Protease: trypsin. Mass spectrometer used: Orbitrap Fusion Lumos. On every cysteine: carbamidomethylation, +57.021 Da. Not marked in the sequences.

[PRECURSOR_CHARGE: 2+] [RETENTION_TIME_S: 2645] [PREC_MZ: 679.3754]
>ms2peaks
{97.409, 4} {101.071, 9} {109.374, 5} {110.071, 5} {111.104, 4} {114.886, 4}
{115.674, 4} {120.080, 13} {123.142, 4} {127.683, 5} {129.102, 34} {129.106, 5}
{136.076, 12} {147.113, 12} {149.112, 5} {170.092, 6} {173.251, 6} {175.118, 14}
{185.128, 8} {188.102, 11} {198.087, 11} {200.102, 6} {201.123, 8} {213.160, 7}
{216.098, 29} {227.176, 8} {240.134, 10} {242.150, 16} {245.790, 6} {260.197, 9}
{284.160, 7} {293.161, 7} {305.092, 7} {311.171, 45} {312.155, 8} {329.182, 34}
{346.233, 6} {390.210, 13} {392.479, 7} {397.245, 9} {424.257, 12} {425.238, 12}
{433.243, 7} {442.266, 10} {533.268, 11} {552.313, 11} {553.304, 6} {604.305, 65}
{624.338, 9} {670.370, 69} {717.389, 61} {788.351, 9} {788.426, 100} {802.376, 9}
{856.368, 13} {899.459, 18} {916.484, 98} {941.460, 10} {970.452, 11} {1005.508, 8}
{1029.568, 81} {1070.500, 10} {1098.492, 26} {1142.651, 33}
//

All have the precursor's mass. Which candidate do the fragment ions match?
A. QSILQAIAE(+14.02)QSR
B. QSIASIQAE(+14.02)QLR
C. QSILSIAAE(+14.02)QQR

(A)
Looking at matched b and y ions, we get 12 for A, 5 for B and 7 for C.

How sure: fairly high
Peak assignments: 101.07 -> a_1, 175.12 -> y_1, 185.13 -> internal AI, 188.10 -> a_2, 198.09 -> b_2-H2O, 200.10 -> internal QA, 201.12 -> internal SI, 216.10 -> b_2, 227.18 -> internal IL, 242.15 -> internal LQ, 311.17 -> b_3-H2O, 312.16 -> b_3-NH3, 329.18 -> b_3, 390.21 -> y_3, 424.26 -> b_4-H2O, 425.24 -> b_4-NH3, 442.27 -> b_4, 533.27 -> y_4, 552.31 -> b_5-H2O, 604.31 -> y_5, 624.34 -> b_6-NH3, 670.37 -> prec-H2O 2+, 717.39 -> y_6, 788.43 -> y_7, 899.46 -> y_8-NH3, 916.48 -> y_8, 1029.57 -> y_9, 1142.65 -> y_10